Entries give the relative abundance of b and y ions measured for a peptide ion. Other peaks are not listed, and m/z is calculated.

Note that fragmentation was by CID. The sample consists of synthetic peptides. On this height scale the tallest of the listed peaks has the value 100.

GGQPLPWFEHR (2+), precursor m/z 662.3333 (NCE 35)
[243.109, 3] b_3, [312.178, 7] y_2, [340.162, 4] b_4, [436.214, 36] y_6^2,
[441.220, 5] y_3, [453.246, 19] b_5, [492.756, 1] y_7^2, [541.283, 92] y_8^2,
[550.298, 1] b_6, [575.277, 1] b_10^2, [588.289, 7] y_4, [605.312, 3] y_9^2,
[736.378, 2] b_7, [774.368, 3] y_5, [871.421, 100] y_6, [883.446, 4] b_8,
[984.505, 5] y_7, [1012.489, 4] b_9, [1081.558, 40] y_8, [1149.548, 5] b_10

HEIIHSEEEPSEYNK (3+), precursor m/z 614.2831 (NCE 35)
[190.600, 1] b_3^2, [212.613, 1] y_3^2, [247.142, 1] b_4^2, [261.156, 5] y_2,
[267.109, 13] b_2, [277.134, 1] y_4^2, [320.650, 1] y_5^2, [359.188, 16] b_6^2,
[380.193, 9] b_3, [424.219, 41] y_3, [433.698, 1] y_7^2, [488.230, 1] b_8^2,
[493.277, 20] b_4, [498.219, 1] y_8^2, [553.262, 100] y_4, [562.741, 2] y_9^2,
[601.278, 5] b_10^2, [630.336, 20] b_5, [640.294, 8] y_5, [644.794, 3] b_11^2,
[709.315, 27] b_12^2, [717.368, 3] b_6, [731.328, 2] y_12^2, [737.346, 87] y_6,
[787.870, 13] y_13^2, [790.847, 12] b_13^2, [846.410, 3] b_7, [847.868, 5] b_14^2,
[852.392, 31] y_14^2, [866.389, 17] y_7, [975.453, 4] b_8, [995.432, 21] y_8,
[1104.496, 16] b_9, [1124.474, 7] y_9, [1201.548, 1] b_10, [1211.506, 12] y_10,
[1288.580, 1] b_11, [1348.565, 1] y_11, [1417.623, 1] b_12, [1461.649, 1] y_12,
[1580.686, 1] b_13

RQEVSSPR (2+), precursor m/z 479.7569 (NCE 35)
[175.119, 25] y_1, [257.143, 7] b_4^2, [272.172, 20] y_2, [273.156, 5] y_5^2,
[285.167, 14] b_2, [300.659, 2] b_5^2, [344.175, 1] b_6^2, [359.204, 16] y_3,
[392.701, 5] b_7^2, [401.706, 41] y_7^2, [414.210, 70] b_3, [446.236, 22] y_4,
[513.278, 31] b_4, [545.304, 100] y_5, [600.310, 19] b_5, [674.347, 35] y_6,
[687.342, 94] b_6, [784.395, 29] b_7, [802.405, 86] y_7

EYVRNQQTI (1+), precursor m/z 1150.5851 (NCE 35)
[361.208, 1] y_3, [392.182, 2] b_3, [489.267, 1] y_4, [548.283, 23] b_4,
[603.310, 3] y_5, [662.326, 16] b_5, [759.411, 9] y_6, [790.384, 12] b_6,
[858.479, 10] y_7, [918.443, 20] b_7, [1019.490, 50] b_8, [1021.543, 100] y_8

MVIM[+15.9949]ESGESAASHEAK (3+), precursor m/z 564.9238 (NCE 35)
[174.100, 1] y_3^2, [218.150, 3] y_2, [231.116, 11] b_2, [286.145, 1] y_5^2,
[321.664, 1] y_6^2, [344.200, 2] b_3, [347.193, 1] y_3, [357.182, 1] y_7^2,
[400.698, 2] y_8^2, [465.220, 2] y_9^2, [484.251, 1] y_4, [491.236, 3] b_4,
[493.731, 4] y_10^2, [537.247, 9] y_11^2, [571.283, 2] y_5, [601.768, 8] y_12^2,
[620.278, 2] b_5, [642.321, 2] y_6, [675.286, 28] y_13^2, [707.310, 1] b_6,
[713.358, 2] y_7, [731.828, 100] y_14^2, [738.311, 6] b_14^2, [764.332, 1] b_7,
[773.829, 2] b_15^2, [781.362, 16] y_15^2, [800.390, 1] y_8, [893.374, 1] b_8,
[929.432, 1] y_9, [980.406, 1] b_9, [986.454, 1] y_10, [1051.443, 1] b_10,
[1073.486, 1] y_11, [1122.481, 1] b_11, [1202.528, 1] y_12

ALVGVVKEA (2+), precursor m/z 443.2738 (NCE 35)
[185.128, 45] b_2, [219.098, 16] y_2, [273.168, 1] y_5^2, [284.197, 34] b_3,
[334.229, 2] b_7^2, [341.218, 26] b_4, [347.193, 23] y_3, [351.213, 60] y_7^2,
[398.750, 33] b_8^2, [407.755, 2] y_8^2, [539.355, 33] b_6, [545.329, 16] y_5,
[602.351, 100] y_6, [667.450, 37] b_7, [701.419, 82] y_7, [796.493, 34] b_8,
[814.503, 1] y_8

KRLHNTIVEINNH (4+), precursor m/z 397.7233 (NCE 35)
[133.434, 1] b_3^3, [143.105, 1] b_2^2, [156.077, 5] y_1, [179.120, 1] b_4^3,
[192.585, 1] y_3^2, [217.135, 1] b_5^3, [249.127, 13] y_4^2, [250.817, 1] b_6^3,
[268.177, 1] b_4^2, [270.120, 4] y_2, [285.203, 1] b_2, [288.512, 7] b_7^3,
[313.648, 9] y_5^2, [321.535, 49] b_8^3, [325.198, 1] b_5^2, [363.182, 15] y_6^2,
[364.549, 82] b_9^3, [375.722, 6] b_6^2, [384.163, 55] y_3, [398.287, 1] b_3,
[402.244, 5] b_10^3, [432.264, 96] b_7^2, [440.258, 4] b_11^3, [470.248, 1] y_8^2,
[478.272, 3] b_12^3, [481.798, 45] b_8^2, [497.247, 38] y_4, [527.270, 1] y_9^2,
[535.346, 1] b_4, [546.320, 100] b_9^2, [595.799, 1] y_10^2, [602.862, 3] b_10^2,
[626.289, 27] y_5, [649.389, 1] b_5, [652.341, 1] y_11^2, [659.883, 1] b_11^2,
[716.905, 1] b_12^2, [725.358, 3] y_6, [838.442, 1] y_7

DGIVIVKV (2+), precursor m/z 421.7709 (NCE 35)
[173.056, 1] b_2, [246.181, 15] y_2, [279.205, 2] y_5^2, [286.140, 49] b_3,
[335.747, 3] y_6^2, [345.250, 13] y_3, [363.231, 82] b_7^2, [364.257, 2] y_7^2,
[385.208, 29] b_4, [458.334, 38] y_4, [498.292, 16] b_5, [557.402, 100] y_5,
[597.361, 36] b_6, [670.486, 2] y_6, [725.456, 41] b_7, [727.508, 1] y_7

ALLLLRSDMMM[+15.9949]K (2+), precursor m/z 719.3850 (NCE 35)
[294.148, 11] y_2, [298.213, 9] b_3, [384.261, 1] b_7^2, [411.297, 7] b_4,
[425.189, 23] y_3, [507.294, 6] b_9^2, [514.240, 3] y_8^2, [524.381, 17] b_5,
[556.229, 47] y_4, [570.782, 10] y_9^2, [572.815, 4] b_10^2, [627.324, 26] y_10^2,
[646.332, 4] b_11^2, [671.256, 6] y_5, [680.482, 14] b_6, [683.866, 6] y_11^2,
[758.288, 11] y_6, [767.514, 3] b_7, [882.541, 100] b_8, [914.389, 13] y_7,
[1013.581, 41] b_9, [1027.473, 17] y_8, [1140.557, 8] y_9, [1144.622, 38] b_10,
[1253.641, 7] y_10, [1291.657, 26] b_11, [1366.725, 1] y_11

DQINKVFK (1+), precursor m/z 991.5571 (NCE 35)
[294.181, 1] y_2, [357.177, 6] b_3, [393.250, 2] y_3, [471.220, 9] b_4,
[521.345, 6] y_4, [599.315, 14] b_5, [635.388, 10] y_5, [698.383, 100] b_6,
[748.472, 9] y_6, [845.452, 48] b_7, [876.530, 45] y_7

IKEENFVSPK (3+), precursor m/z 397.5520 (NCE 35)
[147.113, 5] y_1, [166.102, 1] y_3^2, [186.118, 1] b_3^2, [215.637, 7] y_4^2,
[242.186, 2] b_2, [244.166, 7] y_2, [289.171, 12] y_5^2, [307.661, 9] b_5^2,
[331.198, 100] y_3, [346.192, 3] y_6^2, [371.229, 4] b_3, [381.195, 26] b_6^2,
[410.714, 1] y_7^2, [430.266, 80] y_4, [474.245, 3] b_8^2, [475.235, 4] y_8^2,
[500.271, 4] b_4, [522.772, 2] b_9^2, [539.282, 41] y_9^2, [577.334, 15] y_5,
[614.314, 9] b_5, [691.377, 1] y_6, [761.383, 14] b_6, [860.451, 1] b_7,
[947.483, 1] b_8, [949.463, 1] y_8

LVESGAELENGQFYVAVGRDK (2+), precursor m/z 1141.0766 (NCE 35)
[342.202, 1] b_3, [418.241, 1] y_3, [429.234, 1] b_4, [475.262, 23] y_4,
[486.256, 1] b_5, [557.293, 6] b_6, [574.331, 10] y_5, [591.817, 1] y_10^2,
[620.328, 1] y_11^2, [645.368, 39] y_6, [677.349, 1] y_12^2, [686.336, 9] b_7,
[741.870, 1] y_13^2, [744.436, 19] y_7, [798.412, 4] y_14^2, [799.420, 10] b_8,
[898.452, 6] y_16^2, [907.500, 23] y_8, [926.963, 5] y_17^2, [928.462, 10] b_9,
[970.479, 35] y_18^2, [1010.510, 1] b_19^2, [1035.000, 31] y_19^2, [1042.505, 3] b_10,
[1054.568, 17] y_9, [1068.024, 2] b_20^2, [1099.527, 3] b_11, [1182.627, 8] y_10,
[1227.585, 2] b_12, [1239.648, 100] y_11, [1353.691, 25] y_12, [1374.654, 3] b_13,
[1482.734, 18] y_13, [1537.717, 4] b_14, [1595.818, 16] y_14, [1636.785, 4] b_15,
[1707.822, 4] b_16, [1724.860, 5] y_15, [1795.897, 1] y_16, [1806.891, 5] b_17,
[1852.919, 1] y_17, [1863.912, 1] b_18, [1939.951, 1] y_18

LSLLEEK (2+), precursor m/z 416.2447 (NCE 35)
[147.113, 1] y_1, [201.123, 32] b_2, [276.155, 9] y_2, [314.207, 5] b_3,
[316.187, 6] y_5^2, [359.703, 1] y_6^2, [405.198, 11] y_3, [427.292, 2] b_4,
[518.282, 32] y_4, [556.334, 4] b_5, [631.366, 100] y_5, [685.377, 1] b_6,
[718.398, 34] y_6